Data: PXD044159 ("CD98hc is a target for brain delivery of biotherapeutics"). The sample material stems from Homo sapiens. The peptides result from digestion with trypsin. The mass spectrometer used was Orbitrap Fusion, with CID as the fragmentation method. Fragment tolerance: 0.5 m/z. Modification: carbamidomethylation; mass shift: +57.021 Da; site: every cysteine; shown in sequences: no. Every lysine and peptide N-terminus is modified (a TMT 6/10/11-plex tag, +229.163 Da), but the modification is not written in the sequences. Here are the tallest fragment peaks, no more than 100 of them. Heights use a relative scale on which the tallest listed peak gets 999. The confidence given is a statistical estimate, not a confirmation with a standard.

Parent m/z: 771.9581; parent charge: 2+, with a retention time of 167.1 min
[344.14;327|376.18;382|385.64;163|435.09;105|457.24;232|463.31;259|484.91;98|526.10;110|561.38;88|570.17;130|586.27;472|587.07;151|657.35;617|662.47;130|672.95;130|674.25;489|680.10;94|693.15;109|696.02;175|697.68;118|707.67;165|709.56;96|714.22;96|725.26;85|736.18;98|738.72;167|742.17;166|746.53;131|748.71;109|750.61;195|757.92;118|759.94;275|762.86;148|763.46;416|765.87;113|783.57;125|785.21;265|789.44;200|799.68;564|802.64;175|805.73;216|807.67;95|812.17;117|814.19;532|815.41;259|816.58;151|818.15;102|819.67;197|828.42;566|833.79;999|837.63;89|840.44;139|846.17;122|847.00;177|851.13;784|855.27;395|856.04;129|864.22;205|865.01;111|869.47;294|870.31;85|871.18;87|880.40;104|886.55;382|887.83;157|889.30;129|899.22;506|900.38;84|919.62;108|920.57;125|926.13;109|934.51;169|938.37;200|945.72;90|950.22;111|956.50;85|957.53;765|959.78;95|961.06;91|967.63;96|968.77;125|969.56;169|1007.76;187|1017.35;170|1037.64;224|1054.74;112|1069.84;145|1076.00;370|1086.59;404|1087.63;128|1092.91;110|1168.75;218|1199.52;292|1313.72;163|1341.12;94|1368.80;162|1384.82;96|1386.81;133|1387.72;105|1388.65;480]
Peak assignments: [(674.25, "y6"), (886.55, "y8"), (957.53, "y9"), (1086.59, "y10"), (1199.52, "y11"), (344.14, "b1"), (457.24, "b2"), (586.27, "b3"), (657.35, "b4"), (869.47, "b6"), (956.50, "b7"), (1168.75, "b9"), (1368.80, "b11"), (762.86, "parent-H2O++"), (870.31, "b6 13C"), (1087.63, "y10 13C")]
Sequence: NLEAIVSVIAER, 99%
PTMs: only the fixed ones | Chemical formula: C65[13C]4H120N17[15N]O21 | Bond coverage: 8 of 11 | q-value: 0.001 | Species: Homo sapiens | Order not shown by the fragments: I5-V6, V8-I9, A10-E11